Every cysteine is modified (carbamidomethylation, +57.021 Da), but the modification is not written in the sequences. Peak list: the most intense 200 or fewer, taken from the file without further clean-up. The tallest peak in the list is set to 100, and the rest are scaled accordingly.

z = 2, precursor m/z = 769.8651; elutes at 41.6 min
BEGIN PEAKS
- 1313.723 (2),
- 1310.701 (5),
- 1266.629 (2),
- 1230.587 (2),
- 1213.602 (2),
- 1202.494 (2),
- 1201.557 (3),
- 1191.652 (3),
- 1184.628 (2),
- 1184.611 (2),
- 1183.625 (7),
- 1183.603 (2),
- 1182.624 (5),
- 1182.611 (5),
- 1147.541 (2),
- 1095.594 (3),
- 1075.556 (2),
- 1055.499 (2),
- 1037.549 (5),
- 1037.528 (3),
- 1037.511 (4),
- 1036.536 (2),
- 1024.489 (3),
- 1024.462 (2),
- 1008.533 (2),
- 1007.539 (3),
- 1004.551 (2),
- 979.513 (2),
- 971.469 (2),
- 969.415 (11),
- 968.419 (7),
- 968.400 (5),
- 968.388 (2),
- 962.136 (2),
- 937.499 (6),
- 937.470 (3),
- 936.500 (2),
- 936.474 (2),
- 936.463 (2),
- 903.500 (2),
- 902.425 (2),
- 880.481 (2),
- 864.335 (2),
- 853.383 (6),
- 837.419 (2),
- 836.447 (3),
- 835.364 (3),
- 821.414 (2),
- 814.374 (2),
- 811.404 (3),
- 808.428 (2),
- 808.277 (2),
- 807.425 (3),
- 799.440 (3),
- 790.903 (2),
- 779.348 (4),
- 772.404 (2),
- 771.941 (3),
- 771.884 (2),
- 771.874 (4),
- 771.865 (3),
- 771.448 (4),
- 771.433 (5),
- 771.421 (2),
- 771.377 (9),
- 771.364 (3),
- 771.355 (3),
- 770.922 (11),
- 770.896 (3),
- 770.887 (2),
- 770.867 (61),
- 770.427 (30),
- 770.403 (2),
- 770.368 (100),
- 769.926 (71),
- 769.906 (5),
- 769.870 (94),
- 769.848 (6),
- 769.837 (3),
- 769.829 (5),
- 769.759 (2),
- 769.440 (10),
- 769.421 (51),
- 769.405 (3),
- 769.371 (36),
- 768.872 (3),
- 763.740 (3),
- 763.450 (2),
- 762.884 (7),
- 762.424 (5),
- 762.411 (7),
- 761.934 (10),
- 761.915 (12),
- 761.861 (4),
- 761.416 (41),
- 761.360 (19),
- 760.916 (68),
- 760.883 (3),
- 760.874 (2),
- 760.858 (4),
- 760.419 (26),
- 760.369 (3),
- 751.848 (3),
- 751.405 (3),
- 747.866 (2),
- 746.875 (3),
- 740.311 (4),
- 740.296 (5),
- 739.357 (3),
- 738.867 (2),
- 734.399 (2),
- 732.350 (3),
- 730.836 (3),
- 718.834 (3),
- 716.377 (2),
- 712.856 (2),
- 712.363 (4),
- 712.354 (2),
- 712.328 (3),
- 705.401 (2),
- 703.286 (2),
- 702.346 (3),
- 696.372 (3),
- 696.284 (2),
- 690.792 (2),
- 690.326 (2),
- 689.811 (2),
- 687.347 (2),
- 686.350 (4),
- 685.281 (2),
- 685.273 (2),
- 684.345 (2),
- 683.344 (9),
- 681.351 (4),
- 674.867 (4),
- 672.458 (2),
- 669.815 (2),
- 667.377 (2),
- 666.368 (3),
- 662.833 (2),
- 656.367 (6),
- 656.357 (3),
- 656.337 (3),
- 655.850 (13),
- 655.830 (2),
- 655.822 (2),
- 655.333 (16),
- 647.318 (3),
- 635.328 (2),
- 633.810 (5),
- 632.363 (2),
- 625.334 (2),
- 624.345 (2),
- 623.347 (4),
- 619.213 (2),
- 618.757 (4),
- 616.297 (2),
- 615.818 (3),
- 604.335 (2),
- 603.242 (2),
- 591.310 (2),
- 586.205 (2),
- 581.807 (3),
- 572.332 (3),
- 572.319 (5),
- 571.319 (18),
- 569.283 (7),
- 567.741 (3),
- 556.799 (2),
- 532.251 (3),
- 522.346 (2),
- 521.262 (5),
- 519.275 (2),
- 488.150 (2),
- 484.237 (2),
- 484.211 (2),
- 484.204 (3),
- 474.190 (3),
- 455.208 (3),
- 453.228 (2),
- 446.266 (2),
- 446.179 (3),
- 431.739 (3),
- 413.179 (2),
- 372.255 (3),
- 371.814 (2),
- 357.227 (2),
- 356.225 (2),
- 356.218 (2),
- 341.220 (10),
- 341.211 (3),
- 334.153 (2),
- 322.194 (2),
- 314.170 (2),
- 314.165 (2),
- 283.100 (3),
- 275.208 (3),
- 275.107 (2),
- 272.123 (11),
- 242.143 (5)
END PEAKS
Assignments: 571.32 is y6, 686.35 is y7 +D, 799.44 is y8 +L, 936.50 is y9 +H, 655.33 is y12 2+ +PFE, 712.36 is y13 2+ +N, 474.19 is b4, 603.24 is b5 +E, 740.30 is b6 +H, 853.38 is b7 +L, 968.42 is b8 +D, 618.76 is b11 2+ +PNG, 586.21 is b5-NH3, 835.36 is b7-H2O, 760.86 is prec-H2O 2+, 761.36 is prec-NH3 2+, 769.87 is prec 2+, 572.32 is y6 13C, 655.83 is y12 2+ 13C, 656.34 is y12 2+ 13C2, 687.35 is y7 13C, 761.86 is prec-NH3 2+ 13C, 770.37 is prec 2+ 13C, 770.87 is prec 2+ 13C2
Top candidate: DNPFEHLDPNGVGK (0.99)
Formula: C67H99N19O23; Theoretical neutral mass: 1537.7161 Da; From protein: pyruvate, phosphate dikinase (NEF87_001511, A0ABY6HRP1); Order not shown by the fragments: P3-F4, P9-G11, V12-K14

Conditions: The sample under study is from Candidatus Lokiarchaeum ossiferum. Conditions of this sample: material: formaldehyde-crosslinked cell lysate; treatment: anti-Lokiactin antibody pull-down; extract: immunoprecipitation, on-bead digest. Enzyme used for proteolysis: trypsin. The instrument used was timsTOF HT.